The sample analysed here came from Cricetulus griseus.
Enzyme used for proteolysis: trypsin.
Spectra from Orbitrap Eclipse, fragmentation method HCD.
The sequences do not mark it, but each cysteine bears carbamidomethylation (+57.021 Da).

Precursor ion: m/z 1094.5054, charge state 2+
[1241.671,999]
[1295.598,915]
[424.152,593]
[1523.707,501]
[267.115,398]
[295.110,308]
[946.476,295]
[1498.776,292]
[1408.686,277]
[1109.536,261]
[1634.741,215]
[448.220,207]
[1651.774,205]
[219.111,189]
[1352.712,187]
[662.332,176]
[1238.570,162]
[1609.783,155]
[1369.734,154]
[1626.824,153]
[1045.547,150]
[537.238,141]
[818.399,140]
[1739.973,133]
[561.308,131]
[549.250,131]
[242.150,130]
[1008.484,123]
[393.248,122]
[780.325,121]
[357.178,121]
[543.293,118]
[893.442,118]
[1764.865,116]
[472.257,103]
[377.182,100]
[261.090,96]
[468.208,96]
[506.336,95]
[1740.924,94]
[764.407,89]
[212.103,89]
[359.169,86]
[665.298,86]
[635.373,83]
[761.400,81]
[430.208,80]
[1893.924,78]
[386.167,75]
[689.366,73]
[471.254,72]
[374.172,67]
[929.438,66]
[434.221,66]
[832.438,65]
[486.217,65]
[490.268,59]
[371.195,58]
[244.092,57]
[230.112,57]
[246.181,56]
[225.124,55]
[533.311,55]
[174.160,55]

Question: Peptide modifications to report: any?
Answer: Nope.

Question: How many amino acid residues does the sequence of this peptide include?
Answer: It contains 18 residues.

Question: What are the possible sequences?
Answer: {"YMELQDLGETDEEELFVK": "confident, 99%"}

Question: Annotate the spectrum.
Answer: 242.150 int(LQ) | 244.092 int(QD) | 246.181 y2 | 261.090 int(ME) | 267.115 a2 | 295.110 b2 | 357.178 int(LQD) | 371.195 int(ELQ) | 374.172 int(MEL) | 393.248 y3 | 424.152 b3 | 486.217 int(ELQD) | 506.336 y4 | 537.238 b4 | 635.373 y5 | 665.298 b5 | 764.407 y6 | 780.325 b6 | 1008.484 y8 | 1109.536 y9 | 1238.570 y10 | 1295.598 y11 | 1408.686 y12 | 1523.707 y13 | 1634.741 y14-NH3 | 1651.774 y14 | 1764.865 y15 | 1893.924 y16
Probably co-isolated: ASAFALQEQPVVNAVIDDATK (2+), giving 230.112 b3 | 377.182 b4 | 434.221 y4 | 448.220 b5 | 549.250 y5 | 662.332 y6 | 689.366 b7 | 761.400 y7 | 818.399 b8 | 832.438 y8 | 946.476 y9 | 1045.547 y10 | 1241.671 y12 | 1369.734 y13 | 1498.776 y14 | 1626.824 y15